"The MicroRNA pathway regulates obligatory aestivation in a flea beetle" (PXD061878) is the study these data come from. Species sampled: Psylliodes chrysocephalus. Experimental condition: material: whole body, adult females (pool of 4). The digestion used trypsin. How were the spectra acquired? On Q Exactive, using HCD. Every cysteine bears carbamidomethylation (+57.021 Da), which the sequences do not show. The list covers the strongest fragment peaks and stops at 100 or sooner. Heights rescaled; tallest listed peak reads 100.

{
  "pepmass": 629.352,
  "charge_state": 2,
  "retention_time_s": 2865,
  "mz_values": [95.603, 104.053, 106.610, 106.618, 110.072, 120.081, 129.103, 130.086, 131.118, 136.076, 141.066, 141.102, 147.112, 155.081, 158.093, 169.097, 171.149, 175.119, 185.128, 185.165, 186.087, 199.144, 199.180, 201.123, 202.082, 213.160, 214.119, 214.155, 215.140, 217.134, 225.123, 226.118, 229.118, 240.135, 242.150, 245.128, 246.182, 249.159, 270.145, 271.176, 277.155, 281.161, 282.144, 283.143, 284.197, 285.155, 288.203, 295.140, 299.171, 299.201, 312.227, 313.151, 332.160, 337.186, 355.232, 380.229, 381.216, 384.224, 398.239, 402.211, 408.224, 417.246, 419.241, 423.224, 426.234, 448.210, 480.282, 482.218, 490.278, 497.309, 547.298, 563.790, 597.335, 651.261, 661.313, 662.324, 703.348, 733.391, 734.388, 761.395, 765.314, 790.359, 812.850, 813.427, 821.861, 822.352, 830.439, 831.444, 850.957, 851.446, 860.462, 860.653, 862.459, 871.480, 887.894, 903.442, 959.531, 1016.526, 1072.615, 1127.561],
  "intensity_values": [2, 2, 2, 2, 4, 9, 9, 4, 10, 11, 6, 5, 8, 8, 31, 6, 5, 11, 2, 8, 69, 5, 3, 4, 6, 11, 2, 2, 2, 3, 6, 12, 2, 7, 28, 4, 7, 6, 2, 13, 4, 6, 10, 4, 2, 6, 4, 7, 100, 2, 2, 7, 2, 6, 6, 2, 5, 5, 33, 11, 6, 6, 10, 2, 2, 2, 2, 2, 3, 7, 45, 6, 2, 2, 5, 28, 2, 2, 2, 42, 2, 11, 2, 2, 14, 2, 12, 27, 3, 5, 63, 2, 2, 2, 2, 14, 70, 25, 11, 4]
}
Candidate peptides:
1) NAIVVVDGAPFR (0.99)
Elemental formula: C57H92N16O16
Bond coverage: 9 of 11
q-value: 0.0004
Protein: 40S ribosomal protein S8 (PSYICH_LOCUS3576, A0A9P0GAX2)
Protein's organism: Psylliodes chrysocephalus
Precursor neutral mass: 1256.689 Da
Order not shown by the fragments: N1-A2, P10-F11
Identified fragments: 120.081 (Imm-F) | 141.102 (AP-28 internal) | 158.093 (a2) | 169.097 (AP internal) | 171.149 (VV-28 internal) | 175.119 (y1) | 185.128 (AI internal) | 185.165 (IV-28 internal) | 186.087 (b2) | 199.144 (VV internal) | 213.160 (IV internal) | 217.134 (PF-28 internal) | 226.118 (GAP internal) | 245.128 (PF internal) | 271.176 (a3) | 281.161 (b3-18) | 282.144 (b3-17) | 284.197 (AIV internal) | 299.171 (b3) | 312.227 (IVV internal) | 380.229 (b4-18) | 381.216 (b4-17) | 398.239 (b4) | 402.211 (y3-17) | 419.241 (y3) | 480.282 (b5-17) | 490.278 (y4) | 497.309 (b5) | 547.298 (y5) | 662.324 (y6) | 761.395 (y7) | 860.462 (y8) | 959.531 (y9) | 1072.615 (y10)